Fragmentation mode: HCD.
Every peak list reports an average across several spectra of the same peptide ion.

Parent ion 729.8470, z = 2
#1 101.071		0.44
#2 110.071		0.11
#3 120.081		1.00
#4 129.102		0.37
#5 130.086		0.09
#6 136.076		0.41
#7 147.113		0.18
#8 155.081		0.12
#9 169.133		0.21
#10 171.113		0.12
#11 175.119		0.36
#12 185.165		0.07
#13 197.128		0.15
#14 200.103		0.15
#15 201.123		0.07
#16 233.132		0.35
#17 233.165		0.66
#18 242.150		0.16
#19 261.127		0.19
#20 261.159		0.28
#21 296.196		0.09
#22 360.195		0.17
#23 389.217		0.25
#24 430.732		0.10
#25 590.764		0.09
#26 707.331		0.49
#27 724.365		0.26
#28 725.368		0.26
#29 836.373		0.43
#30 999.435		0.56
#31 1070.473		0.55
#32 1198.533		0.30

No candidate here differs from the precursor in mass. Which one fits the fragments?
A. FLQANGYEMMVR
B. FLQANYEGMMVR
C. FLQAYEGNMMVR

Answer: C
Matching the b and y ions to the spectrum gives 6 for A, 6 for B and 8 for C.

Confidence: very strong
Labelled peaks: 101.071: Imm-Q, 120.081: Imm-F, 136.076: Imm-Y, 175.119: y1, 200.103: int(QA), 233.165: a2, 242.150: int(LQ), 261.159: b2, 389.217: b3, 590.764: y10-18^2+, 707.331: y6, 836.373: y7, 999.435: y8, 1070.473: y9, 1198.533: y10